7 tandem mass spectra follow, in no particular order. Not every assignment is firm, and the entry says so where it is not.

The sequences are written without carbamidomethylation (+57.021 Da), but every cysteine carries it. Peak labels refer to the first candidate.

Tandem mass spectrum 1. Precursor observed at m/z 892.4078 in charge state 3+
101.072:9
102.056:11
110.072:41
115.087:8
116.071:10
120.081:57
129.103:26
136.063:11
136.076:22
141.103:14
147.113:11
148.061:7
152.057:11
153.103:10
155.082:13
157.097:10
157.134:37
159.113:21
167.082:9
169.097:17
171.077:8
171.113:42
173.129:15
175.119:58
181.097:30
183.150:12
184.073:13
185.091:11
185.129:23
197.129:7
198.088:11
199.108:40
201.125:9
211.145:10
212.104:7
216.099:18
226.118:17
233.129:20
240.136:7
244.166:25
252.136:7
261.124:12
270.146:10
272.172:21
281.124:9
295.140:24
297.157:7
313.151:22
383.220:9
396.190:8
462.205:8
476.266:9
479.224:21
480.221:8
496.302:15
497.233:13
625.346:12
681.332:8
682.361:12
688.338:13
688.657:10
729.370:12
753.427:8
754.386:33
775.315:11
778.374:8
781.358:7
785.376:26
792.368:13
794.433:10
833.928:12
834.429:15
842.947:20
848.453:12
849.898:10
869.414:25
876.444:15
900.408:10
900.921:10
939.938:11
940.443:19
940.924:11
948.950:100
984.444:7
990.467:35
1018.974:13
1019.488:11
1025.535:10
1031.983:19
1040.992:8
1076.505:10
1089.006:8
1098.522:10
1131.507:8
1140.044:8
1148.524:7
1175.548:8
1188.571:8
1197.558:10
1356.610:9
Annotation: y_1 (175.119) | y_3 (383.220) | y_4 (496.302) | y_5 (625.346) | y_6 (754.386) | y_7 (869.414) | y_8 (984.444) | y_9 (1131.507) | y_12 (1356.610) | y_14++ (785.376) | y_15++ (849.898) | y_16++ (900.408) | y_17++ (948.950) | b_2 (185.129) | y_4-NH3++ (240.136) | y_17-H2O++ (939.938) | y_17-NH3++ (940.443) | y_18-H3PO4++ (990.467) | y_19-H3PO4++ (1040.992) | y_21-H3PO4++ (1148.524) | a_2 (157.134) | internal-GPA (226.118) | internal-APT-H2O (252.136) | internal-APT (270.146) | internal-PTN-H2O (295.140) | internal-PTN (313.151) | immonium E (102.056) | immonium H (110.072) | immonium F (120.081)
Best candidate: IAPTNTT[+79.9663]PTEGRGPAFDDEELHAR
Conf.: probable, 95%
Modified residues: phosphorylation on T7

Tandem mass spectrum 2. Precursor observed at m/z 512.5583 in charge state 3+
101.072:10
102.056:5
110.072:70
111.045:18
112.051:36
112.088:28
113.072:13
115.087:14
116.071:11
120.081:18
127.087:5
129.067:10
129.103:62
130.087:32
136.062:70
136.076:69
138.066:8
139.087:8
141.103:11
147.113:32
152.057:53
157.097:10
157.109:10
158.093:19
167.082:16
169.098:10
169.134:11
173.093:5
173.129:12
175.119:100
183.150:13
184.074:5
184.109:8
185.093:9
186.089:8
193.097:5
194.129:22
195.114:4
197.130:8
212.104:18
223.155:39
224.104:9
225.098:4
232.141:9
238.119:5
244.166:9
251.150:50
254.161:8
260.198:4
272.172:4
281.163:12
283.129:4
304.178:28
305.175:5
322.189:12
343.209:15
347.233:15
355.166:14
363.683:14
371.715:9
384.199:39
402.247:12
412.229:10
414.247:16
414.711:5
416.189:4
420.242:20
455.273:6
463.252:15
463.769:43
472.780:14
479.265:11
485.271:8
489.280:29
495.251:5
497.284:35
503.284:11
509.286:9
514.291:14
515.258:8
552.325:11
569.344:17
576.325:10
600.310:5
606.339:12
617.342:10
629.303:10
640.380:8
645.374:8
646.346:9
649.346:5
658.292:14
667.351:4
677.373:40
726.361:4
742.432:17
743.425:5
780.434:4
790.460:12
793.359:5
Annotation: y_1 (175.119) | y_2 (232.141) | y_4 (402.247) | y_5 (489.280) | y_6 (617.342) | y_1-H2O (157.109) | y_1-NH3 (158.093) | y_6-NH3 (600.310) | b_7-H3PO4 (658.292) | immonium Q (101.072) | immonium R-NH3 (112.088) | immonium Y (136.076)
Best candidate: RSNSSS[+79.9663]GYQSGLGR
Conf.: unlikely, 30%
Other contenders: RSNSS[+79.9663]SGYQSGLGR (unlikely, 20%); RSNS[+79.9663]SSGYQSGLGR (unlikely, 15%); RSNSSSGY[+79.9663]QSGLGR (unlikely, 10%); other (unlikely, 25%)
The fragments leave the site open.

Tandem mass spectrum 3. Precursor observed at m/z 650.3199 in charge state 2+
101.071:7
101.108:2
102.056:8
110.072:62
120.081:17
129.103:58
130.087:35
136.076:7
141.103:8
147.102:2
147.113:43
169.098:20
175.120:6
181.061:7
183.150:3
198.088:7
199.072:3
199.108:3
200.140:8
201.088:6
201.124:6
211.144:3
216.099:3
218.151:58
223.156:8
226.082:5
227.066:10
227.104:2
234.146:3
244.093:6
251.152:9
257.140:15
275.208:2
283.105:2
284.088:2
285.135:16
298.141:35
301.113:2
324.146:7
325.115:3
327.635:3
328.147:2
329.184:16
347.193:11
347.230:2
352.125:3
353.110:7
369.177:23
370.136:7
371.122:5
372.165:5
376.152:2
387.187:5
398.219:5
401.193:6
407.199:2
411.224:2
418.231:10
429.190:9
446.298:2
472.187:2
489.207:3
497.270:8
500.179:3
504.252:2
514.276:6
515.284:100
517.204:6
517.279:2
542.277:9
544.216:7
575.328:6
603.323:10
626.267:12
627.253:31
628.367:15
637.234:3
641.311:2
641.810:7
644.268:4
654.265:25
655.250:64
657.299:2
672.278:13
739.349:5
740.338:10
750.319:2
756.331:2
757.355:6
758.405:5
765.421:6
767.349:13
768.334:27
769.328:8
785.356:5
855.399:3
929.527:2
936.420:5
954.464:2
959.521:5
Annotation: y_1 (147.113) | y_2 (218.151) | y_3 (347.193) | y_4 (418.231) | y_5 (515.284) | y_6 (628.367) | y_7 (765.421) | b_2 (244.093) | b_3 (301.113) | b_6 (672.278) | b_7 (785.356) | y_1-H2O (129.103) | y_1-NH3 (130.087) | y_2-H2O (200.140) | y_2-NH3 (201.124) | y_3-H2O (329.184) | y_5-H2O (497.270) | b_2-H2O (226.082) | b_2-NH3 (227.066) | b_3-H2O (283.105) | b_3-NH3 (284.088) | b_4-H2O (370.136) | b_4-NH3 (371.122) | b_5-H2O (517.204) | b_6-H2O (654.265) | b_6-NH3 (655.250) | b_6-H2O++ (327.635) | b_7-H2O (767.349) | b_7-NH3 (768.334) | b_9-NH3 (936.420) | a_1 (101.071) | a_2 (216.099) | precursor-H2O++ (641.311) | precursor-NH3++ (641.810) | internal-PA-CO (141.103) | internal-PA (169.098) | internal-IP-CO (183.150) | internal-AE (201.088) | internal-IP (211.144) | internal-HI-CO (223.156) | internal-HI (251.152) | internal-FH-CO (257.140) | internal-FH (285.135) | internal-PAE (298.141) | internal-PAEA (369.177) | internal-SFH (372.165) | internal-FHI (398.219) | internal-IPAE (411.224) | internal-GSFH (429.190) | immonium K (101.108) | immonium E (102.056) | immonium H (110.072) | immonium F (120.081)
Best candidate: QDGSFHIPAEAK
Conf.: confident, 99%
Modified residues: none

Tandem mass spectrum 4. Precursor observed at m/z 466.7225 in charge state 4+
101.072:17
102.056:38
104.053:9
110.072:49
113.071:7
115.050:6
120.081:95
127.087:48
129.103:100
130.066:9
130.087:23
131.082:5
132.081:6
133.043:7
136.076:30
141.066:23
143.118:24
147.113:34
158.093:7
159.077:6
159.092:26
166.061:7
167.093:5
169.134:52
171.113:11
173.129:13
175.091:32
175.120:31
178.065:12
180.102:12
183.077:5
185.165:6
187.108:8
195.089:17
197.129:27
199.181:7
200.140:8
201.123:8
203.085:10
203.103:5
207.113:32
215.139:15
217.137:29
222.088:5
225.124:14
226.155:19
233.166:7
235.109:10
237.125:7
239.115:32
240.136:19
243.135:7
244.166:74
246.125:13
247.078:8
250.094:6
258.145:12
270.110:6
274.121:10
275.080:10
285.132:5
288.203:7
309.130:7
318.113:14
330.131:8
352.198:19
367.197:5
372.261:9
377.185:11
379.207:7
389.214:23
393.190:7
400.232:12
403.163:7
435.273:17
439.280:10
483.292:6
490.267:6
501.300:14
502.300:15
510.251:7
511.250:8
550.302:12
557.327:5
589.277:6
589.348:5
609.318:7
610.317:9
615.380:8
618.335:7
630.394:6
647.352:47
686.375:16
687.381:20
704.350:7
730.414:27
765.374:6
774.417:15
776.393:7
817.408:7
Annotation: y_1 (147.113) | y_2 (244.166) | y_3 (372.261) | y_4 (501.300) | y_5 (687.381) | y_6 (774.417) | b_3 (309.130) | y_1-H2O (129.103) | y_1-NH3 (130.087) | y_2-H2O (226.155) | y_4-H2O (483.292) | internal-SWE (403.163) | immonium Q (101.072) | immonium E (102.056) | immonium H (110.072) | immonium F (120.081) | immonium W (159.092)
Best candidate: NGHFGTNQSFSWEKPK
Conf.: probable, 90%
Modified residues: none

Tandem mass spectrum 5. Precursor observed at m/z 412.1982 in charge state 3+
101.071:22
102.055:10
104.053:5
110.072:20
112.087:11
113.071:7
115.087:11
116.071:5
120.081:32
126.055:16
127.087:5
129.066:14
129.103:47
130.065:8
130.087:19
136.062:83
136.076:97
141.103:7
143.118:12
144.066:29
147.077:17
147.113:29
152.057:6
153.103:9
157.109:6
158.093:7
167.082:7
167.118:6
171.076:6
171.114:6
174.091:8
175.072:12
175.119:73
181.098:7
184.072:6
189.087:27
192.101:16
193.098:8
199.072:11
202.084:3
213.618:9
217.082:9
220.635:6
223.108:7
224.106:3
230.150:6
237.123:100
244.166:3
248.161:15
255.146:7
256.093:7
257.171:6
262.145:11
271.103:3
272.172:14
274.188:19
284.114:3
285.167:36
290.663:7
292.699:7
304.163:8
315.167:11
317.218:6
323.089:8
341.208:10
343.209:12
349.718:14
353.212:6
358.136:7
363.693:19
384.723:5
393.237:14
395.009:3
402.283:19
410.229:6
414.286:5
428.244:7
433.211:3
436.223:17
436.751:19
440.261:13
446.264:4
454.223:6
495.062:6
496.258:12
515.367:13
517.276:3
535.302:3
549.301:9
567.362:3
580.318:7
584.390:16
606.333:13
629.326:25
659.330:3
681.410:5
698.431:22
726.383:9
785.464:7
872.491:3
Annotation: y_1 (175.119) | y_2 (274.188) | y_3 (402.283) | y_4 (515.367) | y_1-H2O (157.109) | y_1-NH3 (158.093) | y_5-H3PO4 (584.390) | y_5-H3PO4++ (292.699) | y_6-H3PO4 (698.431) | y_6-H3PO4++ (349.718) | y_7-H3PO4 (785.464) | y_7-H3PO4++ (393.237) | y_7-H2O++ (433.211) | y_8-H3PO4 (872.491) | y_8-H3PO4++ (436.751) | a_2 (237.123) | immonium R-NH3 (112.087) | immonium Y (136.076)
Best candidate: TYSSNS[+79.9663]IKVR
Conf.: confident, 98%
Modified residues: phosphorylation on S6

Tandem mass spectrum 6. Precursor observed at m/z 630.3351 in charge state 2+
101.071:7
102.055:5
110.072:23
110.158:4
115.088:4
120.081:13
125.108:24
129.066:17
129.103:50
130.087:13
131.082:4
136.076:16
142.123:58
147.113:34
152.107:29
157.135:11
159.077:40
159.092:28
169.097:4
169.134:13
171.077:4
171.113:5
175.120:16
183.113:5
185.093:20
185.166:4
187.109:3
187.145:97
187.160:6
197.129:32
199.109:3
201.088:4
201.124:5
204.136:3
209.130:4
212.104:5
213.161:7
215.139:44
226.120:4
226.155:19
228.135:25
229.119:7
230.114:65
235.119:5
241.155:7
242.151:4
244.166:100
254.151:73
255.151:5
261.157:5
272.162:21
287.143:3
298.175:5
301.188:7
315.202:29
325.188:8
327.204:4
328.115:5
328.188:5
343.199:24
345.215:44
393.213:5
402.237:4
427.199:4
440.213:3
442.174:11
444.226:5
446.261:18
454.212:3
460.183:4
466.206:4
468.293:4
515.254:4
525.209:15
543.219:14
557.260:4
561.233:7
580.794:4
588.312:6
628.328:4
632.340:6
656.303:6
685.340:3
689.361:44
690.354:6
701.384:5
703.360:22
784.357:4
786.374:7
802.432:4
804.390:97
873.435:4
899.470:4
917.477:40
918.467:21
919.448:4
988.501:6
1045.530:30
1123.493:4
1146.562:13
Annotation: y_1 (175.120) | y_6 (689.361) | y_7 (802.432) | y_8 (917.477) | y_9 (1045.530) | b_2 (215.139) | b_3 (343.199) | b_6 (685.340) | y_7-NH3++ (393.213) | y_8-H2O (899.470) | b_2-H2O (197.129) | b_3-H2O (325.188) | b_4-H2O (440.213) | a_2 (187.145) | a_3 (315.202) | immonium Q (101.071) | immonium E (102.055)
Best candidate: TIQDLNTEVAR
Conf.: confident, 99%
Modified residues: none

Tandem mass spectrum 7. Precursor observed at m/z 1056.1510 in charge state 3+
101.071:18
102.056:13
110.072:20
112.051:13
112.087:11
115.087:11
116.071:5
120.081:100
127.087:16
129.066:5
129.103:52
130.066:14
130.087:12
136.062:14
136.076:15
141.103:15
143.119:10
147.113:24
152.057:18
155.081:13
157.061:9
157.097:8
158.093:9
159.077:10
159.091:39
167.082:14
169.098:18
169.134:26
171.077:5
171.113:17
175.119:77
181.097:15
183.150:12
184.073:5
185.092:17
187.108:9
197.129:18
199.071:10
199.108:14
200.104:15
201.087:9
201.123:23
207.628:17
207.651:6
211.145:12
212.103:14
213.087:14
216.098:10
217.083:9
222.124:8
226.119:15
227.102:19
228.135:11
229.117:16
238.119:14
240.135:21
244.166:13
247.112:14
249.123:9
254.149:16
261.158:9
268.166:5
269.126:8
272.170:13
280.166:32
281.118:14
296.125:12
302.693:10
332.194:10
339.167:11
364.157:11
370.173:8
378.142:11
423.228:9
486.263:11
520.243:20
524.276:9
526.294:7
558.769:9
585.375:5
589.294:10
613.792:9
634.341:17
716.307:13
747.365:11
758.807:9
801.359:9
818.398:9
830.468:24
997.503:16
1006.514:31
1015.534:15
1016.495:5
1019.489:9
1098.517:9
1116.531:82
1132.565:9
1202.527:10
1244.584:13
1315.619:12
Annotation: y_1 (175.119) | y_4 (520.243) | y_6 (747.365) | y_7 (818.398) | y_9 (1019.489) | y_10 (1116.531) | y_10++ (558.769) | y_11 (1244.584) | y_12 (1315.619) | b_2 (217.083) | y_1-NH3 (158.093) | y_7-NH3 (801.359) | y_10-H2O (1098.517) | y_11-H2O++ (613.792) | b_2-H2O (199.071) | b_3-H2O (296.125) | a_1 (102.056) | internal-PSNA (370.173) | internal-PVT[+79.9663] (378.142) | immonium Q (101.071) | immonium R-NH3 (112.087) | immonium F (120.081) | immonium W (159.091)
Best candidate: ESPVT[+79.9663]PVKVNFQSDGWAQPSNANIETDR
Conf.: possible, 55%
Other contenders: ESPVTPVKVNFQS[+79.9663]DGWAQPSNANIETDR (unlikely, 25%); ES[+79.9663]PVTPVKVNFQSDGWAQPSNANIETDR (unlikely, 5%)
The fragments leave the site open.

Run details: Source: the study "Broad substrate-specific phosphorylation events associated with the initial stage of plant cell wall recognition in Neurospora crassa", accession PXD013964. The sample was prepared from Neurospora crassa. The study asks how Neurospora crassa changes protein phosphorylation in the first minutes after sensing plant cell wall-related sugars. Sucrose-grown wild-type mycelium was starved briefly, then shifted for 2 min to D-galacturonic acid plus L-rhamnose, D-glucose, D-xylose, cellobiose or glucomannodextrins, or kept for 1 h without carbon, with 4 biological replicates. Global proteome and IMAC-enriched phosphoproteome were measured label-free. The digestion used trypsin. MS instrument: Q Exactive.